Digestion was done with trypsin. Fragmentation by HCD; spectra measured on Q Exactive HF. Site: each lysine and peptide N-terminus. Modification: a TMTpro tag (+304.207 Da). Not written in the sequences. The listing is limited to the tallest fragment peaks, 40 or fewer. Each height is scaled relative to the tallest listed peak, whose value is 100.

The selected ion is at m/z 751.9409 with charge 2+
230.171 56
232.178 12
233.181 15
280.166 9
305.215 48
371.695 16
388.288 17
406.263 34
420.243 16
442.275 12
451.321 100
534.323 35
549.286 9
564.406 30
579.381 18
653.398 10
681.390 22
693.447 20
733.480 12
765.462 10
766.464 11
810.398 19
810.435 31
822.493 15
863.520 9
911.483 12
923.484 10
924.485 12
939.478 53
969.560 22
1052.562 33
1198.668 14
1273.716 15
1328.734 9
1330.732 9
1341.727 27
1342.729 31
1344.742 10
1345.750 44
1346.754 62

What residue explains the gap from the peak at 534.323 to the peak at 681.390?
The residue matching the gap of 147.067 is phenylalanine (F), residue mass 147.068.

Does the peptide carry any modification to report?
No, there is none to report.

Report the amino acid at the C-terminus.
Lysine [K].

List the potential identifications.
TQFEELK
Probability: 0.99
Next best: none in contention

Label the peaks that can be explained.
305.215 [tag ion]; 406.263 [b1]; 451.321 [y1]; 534.323 [b2]; 564.406 [y2]; 653.398 [a3]; 681.390 [b3]; 693.447 [y3]; 810.435 [b4]; 822.493 [y4]; 911.483 [a5]; 939.478 [b5]; 969.560 [y5]; 1052.562 [b6]